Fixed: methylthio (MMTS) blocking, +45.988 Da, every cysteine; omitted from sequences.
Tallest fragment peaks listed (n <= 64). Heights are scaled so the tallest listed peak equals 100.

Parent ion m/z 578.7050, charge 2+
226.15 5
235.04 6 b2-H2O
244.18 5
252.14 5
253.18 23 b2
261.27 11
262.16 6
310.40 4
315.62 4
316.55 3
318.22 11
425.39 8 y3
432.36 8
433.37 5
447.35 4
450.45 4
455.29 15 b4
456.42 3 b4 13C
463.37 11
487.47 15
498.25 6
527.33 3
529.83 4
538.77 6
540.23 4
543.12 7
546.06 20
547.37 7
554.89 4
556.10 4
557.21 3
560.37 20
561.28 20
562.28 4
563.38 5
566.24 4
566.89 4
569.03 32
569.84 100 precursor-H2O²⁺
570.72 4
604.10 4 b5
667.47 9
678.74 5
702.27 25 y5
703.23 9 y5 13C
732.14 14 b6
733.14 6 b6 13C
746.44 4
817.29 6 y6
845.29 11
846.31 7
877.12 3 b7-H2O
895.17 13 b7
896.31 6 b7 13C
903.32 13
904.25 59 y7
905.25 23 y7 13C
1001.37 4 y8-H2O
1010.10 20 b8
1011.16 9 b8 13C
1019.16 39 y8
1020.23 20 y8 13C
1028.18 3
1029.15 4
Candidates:
- HDSDCQYDK, 99%
Molecular formula: C45H65N13O19S2; Calculated mass: 1155.3961 Da; Matched intensity: 57%; Order not fixed by the main ion series: none

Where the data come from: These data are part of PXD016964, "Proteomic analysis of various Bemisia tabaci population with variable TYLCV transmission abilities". Sample organism: Bemisia tabaci. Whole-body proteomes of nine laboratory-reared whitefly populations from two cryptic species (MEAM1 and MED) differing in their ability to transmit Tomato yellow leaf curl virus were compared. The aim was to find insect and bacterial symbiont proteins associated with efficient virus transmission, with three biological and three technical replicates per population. The sample: material: whole adult insects; medium: cotton seedlings. The enzyme used for digestion was trypsin. The mass spectrometer was LTQ Orbitrap Velos. Fragments were measured at unit resolution, so match them within 0.5 m/z.